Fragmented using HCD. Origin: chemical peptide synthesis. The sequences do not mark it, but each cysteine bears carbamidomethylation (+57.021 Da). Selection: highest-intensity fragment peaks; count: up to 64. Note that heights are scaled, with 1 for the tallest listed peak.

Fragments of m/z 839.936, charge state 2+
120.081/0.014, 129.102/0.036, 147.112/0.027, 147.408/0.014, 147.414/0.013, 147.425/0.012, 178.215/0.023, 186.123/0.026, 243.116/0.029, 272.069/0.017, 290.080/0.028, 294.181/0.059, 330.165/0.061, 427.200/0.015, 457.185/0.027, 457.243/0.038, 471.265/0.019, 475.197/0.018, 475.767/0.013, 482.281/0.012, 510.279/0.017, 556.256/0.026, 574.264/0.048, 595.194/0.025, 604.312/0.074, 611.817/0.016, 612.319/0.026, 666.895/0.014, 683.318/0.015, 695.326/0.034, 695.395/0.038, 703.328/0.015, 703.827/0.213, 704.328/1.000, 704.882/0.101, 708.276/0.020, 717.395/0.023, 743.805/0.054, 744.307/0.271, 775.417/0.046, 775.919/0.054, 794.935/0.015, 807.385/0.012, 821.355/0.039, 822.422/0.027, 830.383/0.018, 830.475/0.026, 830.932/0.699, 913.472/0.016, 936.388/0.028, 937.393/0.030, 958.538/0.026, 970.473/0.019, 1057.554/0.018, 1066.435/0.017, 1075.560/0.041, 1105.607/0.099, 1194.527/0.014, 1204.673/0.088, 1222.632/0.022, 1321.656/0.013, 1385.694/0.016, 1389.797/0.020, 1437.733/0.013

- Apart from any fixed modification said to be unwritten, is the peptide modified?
  None.

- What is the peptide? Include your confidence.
  ECGKVFQLIFYFK (secure, 99%)

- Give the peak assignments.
  y1: 147.11
y2: 294.18
y3: 457.24
y4: 604.31
y5: 717.40
y6: 830.48
y7: 958.54
y8: 1105.61
y9: 1204.67
y10++: 666.90
y11: 1389.80
y11++: 695.40
y12++: 775.42
b2: 290.08
b4: 475.20
b5: 574.26
b9: 1075.56
b10: 1222.63
b10++: 611.82
b11: 1385.69
y1-H2O: 129.10
y7-NH3++: 471.27
b2-H2O: 272.07
b4-H2O: 457.19
b5-H2O: 556.26
b6-H2O: 703.33
b9-H2O: 1057.55
parent-H2O++: 830.93
int GK: 186.12
imm. F: 120.08
y12++ iso1: 775.92

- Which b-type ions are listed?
  b2, b4, b5, b9, b10 and b11.

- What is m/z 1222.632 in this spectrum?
  The identity of the m/z 1222.632 peak is b10: the first 10 residues (ECGKVFQLIF), charge 1+.

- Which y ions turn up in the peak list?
  y1, y2, y3, y4, y5, y6, y7, y8, y9, y10, y11 and y12.